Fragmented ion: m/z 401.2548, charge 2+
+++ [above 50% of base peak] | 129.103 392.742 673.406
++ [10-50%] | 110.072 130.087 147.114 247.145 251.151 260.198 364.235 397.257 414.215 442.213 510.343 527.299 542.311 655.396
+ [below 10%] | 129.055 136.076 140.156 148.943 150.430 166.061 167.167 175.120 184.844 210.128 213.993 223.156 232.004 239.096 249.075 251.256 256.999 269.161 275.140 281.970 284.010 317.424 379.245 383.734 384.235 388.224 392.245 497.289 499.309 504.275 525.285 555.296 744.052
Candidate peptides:
- KYLHLK, probability 0.99
Modifications: none
Protein match: BRO1 domain-containing protein BROX (BROX, Q5VW32)
Taxon: Homo sapiens
Precursor neutral mass: 800.495 Da
Order not fixed by the main ion series: none
What each peak is:
  673.41 y5
  129.10 y1-H2O
  392.74 precursor-NH3^2
  414.22 int. YLH
  251.15 int. LH
  397.26 y3
  510.34 y4
  147.11 y1
  260.20 y2
  130.09 y1-NH3
  542.31 b4
  655.40 b5
  110.07 H immonium
  364.24 int. LHL
  527.30 int. YLHL
  275.14 b2-NH3
  223.16 int. LH-CO
  525.29 b4-NH3
  379.25 y3-H2O
  136.08 Y immonium
  388.22 b3-NH3
  392.25 precursor-H2O^2

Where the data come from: The biological source of the sample is Homo sapiens. Digestion was done with trypsin. Note that fragmentation was by HCD.